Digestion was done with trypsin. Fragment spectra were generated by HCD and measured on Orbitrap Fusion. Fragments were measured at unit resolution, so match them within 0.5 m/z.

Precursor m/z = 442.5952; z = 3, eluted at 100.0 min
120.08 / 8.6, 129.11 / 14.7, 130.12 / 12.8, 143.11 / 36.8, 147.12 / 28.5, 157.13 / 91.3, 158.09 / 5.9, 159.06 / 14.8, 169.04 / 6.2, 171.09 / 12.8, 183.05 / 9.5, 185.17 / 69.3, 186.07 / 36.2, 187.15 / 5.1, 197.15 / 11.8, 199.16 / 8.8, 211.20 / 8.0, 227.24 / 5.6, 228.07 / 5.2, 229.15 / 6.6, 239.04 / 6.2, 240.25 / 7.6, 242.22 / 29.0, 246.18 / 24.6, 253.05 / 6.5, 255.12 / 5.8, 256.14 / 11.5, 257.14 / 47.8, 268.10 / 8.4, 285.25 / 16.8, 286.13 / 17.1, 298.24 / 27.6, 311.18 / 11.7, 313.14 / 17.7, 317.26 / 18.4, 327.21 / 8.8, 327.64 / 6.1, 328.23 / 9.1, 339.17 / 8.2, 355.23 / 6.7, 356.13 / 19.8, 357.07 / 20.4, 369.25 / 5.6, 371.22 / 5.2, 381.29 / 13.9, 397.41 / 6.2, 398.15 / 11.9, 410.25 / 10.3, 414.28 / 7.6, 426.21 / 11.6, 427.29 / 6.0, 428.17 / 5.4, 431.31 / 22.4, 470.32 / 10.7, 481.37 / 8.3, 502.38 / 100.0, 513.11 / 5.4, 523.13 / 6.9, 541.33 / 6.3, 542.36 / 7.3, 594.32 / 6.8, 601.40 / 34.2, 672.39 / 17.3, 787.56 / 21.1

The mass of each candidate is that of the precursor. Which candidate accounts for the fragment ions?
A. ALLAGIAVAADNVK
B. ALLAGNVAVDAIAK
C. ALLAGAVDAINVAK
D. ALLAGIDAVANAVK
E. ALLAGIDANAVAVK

D
A count of matched b and y ions gives 7 for A, 5 for B, 8 for C, 13 for D and 11 for E.

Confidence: 99%
Fragment assignments: 502.38 = y5, 157.13 = a2, 185.17 = b2, 601.40 = y6, 147.12 = y1, 298.24 = b3, 246.18 = y2, 431.31 = y4, 787.56 = y8, 317.26 = y3, 672.39 = y7, 129.11 = y1-H2O, 426.21 = b5, 414.28 = y4-NH3, 229.15 = y2-NH3, 369.25 = b4